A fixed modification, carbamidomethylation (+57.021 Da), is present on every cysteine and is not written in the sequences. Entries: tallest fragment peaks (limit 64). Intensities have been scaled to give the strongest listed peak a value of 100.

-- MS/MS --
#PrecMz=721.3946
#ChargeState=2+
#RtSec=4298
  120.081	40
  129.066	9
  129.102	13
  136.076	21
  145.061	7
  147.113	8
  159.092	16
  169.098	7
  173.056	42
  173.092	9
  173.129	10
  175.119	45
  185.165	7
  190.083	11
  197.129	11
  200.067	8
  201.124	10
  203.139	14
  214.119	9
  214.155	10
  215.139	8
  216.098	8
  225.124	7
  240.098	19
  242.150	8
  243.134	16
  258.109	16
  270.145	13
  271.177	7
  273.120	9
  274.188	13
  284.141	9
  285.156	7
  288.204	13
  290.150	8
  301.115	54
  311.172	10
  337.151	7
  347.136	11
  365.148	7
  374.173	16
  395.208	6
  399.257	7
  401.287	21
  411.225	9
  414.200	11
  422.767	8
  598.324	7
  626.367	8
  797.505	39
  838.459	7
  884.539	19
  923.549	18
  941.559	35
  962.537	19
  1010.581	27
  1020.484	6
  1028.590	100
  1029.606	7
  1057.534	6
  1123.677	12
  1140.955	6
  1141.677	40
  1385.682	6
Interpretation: [Carbamyl]-EQLSGSPWILLR
Confidence: 0.99
Calculated mass: 1440.7725 Da; Species: Homo sapiens; Neutral mass: 1440.775 Da
Peak annotations:
a1: 145.06
imm W: 159.09
b1: 173.06
int LS-CO: 173.13
y1: 175.12
int LS: 201.12
int QL-CO: 214.16
int QL: 242.15
y2-NH3: 271.18
a2: 273.12
int PW: 284.14
y2: 288.20
b2: 301.12
y6++: 399.26
y3: 401.29
b3: 414.20
y11-H2O++: 626.37
y6: 797.51
y7: 884.54
y8-H2O: 923.55
y8: 941.56
y9-H2O: 1010.58
y9: 1028.59
y10: 1141.68

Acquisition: Biological source: Homo sapiens. Sample details: clinical group: histologically normal; time: adult; material: monocytes; extract: basic reversed-phase peptide fractionation; method: basic reversed-phase fractionation, LTQ Orbitrap Elite; fraction: 02. The proteins underwent trypsin digestion. These are HCD spectra.